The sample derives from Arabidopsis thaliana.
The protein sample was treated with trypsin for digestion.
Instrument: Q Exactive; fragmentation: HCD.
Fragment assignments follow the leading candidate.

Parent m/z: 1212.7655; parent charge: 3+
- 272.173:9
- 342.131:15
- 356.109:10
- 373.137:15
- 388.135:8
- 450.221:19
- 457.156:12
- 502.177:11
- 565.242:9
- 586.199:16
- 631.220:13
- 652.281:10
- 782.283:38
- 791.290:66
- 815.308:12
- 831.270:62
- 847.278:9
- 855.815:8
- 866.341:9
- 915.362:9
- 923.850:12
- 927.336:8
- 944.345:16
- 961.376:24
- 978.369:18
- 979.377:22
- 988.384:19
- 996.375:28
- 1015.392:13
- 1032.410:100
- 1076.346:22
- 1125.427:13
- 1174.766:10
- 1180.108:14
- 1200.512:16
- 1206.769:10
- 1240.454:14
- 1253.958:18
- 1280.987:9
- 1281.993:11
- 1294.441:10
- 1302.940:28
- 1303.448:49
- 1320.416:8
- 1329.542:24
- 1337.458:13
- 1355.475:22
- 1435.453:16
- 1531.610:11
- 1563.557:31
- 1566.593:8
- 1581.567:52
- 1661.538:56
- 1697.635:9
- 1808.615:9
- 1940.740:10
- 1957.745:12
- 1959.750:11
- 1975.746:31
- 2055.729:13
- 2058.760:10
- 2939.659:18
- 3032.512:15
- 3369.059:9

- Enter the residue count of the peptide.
  33 residues in total.

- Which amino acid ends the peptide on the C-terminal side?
  Lysine, i.e. K.

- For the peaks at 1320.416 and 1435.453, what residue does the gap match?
  Subtraction gives 115.037, which matches the residue mass of aspartate (D) (115.027).

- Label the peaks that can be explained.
  1032.410 (b9) | 831.270 (y15++) | 1661.538 (y15) | 1303.448 (y24++ 13C) | 782.283 (y15-H3PO4++) | 1975.746 (b18) | 1563.557 (y15-H3PO4) | 1302.940 (y24++) | 1329.542 (b12) | 961.376 (b8) | 979.377 (b18-H2O++) | 1076.346 (y10) | 988.384 (b18++) | 450.221 (y4) | 1253.958 (y24-H3PO4++) | 978.369 (y10-H3PO4) | 1435.453 (y13) | 1200.512 (b11) | 586.199 (internal-PEDDE) | 944.345 (b8-NH3) | 342.131 (internal-DEP) | 373.137 (b3) | 1180.108 (parent-H3PO4+++) | 1337.458 (y13-H3PO4) | 631.220 (b5) | 1015.392 (b9-NH3) | 923.850 (b17++) | 457.156 (internal-PEDD) | 1957.745 (b18-H2O) | 1531.610 (b14) | 502.177 (b4) | 1206.769 (parent-H2O+++) | 356.109 (b3-NH3) | 1294.441 (y24-NH3++) | 866.341 (b16++) | 847.278 (y7) | 565.242 (y5) | 915.362 (b17-NH3++) | 1280.987 (b23++) | 1320.416 (y12) | 388.135 (internal-EEE)

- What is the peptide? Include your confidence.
  NEEEESKDAPAESDAEDEPEDDEGGDDS(+79.97)DSESK
Estimated confidence: 90%

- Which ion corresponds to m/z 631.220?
  The m/z 631.220 peak is b5, meaning the first 5 residues (NEEEE), charge 1+.